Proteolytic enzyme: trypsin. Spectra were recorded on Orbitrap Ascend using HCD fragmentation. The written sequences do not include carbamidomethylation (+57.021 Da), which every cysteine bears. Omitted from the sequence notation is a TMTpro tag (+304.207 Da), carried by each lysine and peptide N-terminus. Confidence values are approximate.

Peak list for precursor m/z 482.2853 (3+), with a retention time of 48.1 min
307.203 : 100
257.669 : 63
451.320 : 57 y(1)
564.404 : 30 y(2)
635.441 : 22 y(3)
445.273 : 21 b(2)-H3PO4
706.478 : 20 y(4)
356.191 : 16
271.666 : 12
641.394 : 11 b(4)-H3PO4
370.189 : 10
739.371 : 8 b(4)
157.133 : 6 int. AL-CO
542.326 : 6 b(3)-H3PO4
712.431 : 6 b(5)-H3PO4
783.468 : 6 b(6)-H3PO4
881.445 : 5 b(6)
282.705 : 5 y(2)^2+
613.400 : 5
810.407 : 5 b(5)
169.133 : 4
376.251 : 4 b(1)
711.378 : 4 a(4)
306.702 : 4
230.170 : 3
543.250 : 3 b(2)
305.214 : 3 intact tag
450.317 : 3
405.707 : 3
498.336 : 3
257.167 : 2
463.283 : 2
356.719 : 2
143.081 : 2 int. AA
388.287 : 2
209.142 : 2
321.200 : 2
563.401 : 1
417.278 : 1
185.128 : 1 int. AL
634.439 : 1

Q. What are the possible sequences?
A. AS[Phospho]PVAALK (99%)

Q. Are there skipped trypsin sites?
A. No site was missed.

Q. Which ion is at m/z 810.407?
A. The ion observed at m/z 810.407 is b(5). It represents the first 5 residues (ASPVA), charge 1+.